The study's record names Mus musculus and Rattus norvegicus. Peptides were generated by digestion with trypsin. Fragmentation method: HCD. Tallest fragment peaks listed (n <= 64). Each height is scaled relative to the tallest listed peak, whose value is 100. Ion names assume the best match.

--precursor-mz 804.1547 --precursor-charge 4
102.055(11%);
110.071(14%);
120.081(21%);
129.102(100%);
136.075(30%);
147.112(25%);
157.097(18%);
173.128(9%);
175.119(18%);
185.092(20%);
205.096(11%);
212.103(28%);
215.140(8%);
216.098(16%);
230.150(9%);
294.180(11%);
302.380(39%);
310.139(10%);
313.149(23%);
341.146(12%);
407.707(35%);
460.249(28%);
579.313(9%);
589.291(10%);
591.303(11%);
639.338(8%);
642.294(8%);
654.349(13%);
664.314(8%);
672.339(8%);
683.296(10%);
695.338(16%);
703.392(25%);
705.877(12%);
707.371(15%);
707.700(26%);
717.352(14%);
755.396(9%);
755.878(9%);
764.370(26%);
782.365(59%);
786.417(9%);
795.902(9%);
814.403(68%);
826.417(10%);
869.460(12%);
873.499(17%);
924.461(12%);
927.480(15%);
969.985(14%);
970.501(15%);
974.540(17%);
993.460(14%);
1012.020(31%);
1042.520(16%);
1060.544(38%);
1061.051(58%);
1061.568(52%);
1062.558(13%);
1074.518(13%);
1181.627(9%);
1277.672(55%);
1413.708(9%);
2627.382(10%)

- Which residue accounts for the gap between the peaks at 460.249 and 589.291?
  gap=129.042; residue=glutamate (E); residue mass=129.043

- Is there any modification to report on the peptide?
  No modification to report.

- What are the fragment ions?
  175.119 (y1 +R) | 460.249 (y4 +PTS) | 589.291 (y5 +E) | 717.352 (y6 +Q) | 814.403 (y7 +P) | 407.707 (y7^2) | 927.480 (y8 +L) | 1042.520 (y9 +D) | 1413.708 (y12 +LEE) | 869.460 (y15^2 +PVK) | 1012.020 (y18^2 +PST) | 1060.544 (y19^2 +P) | 185.092 (b2 +SP) | 683.296 (b7) | 782.365 (b8 +V) | 993.460 (b10 +PN) | 642.294 (y11-NH3^2) | 764.370 (b8-H2O) | 157.097 (a2) | 310.139 (int PPD) | 313.149 (int PNT) | 341.146 (int PDQ) | 579.313 (int PPSTPV) | 102.055 (immonium E) | 1061.051 (y19^2 iso1) | 1061.568 (y19^2 iso2)

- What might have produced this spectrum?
  SPPDQSAVPNTPPSTPVKLEEDLPQEPTSR
Assignment confidence: 99%
Also possible: n/a

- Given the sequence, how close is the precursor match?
  By calculation the m/z is 804.1532, which means an error of +1.9 ppm.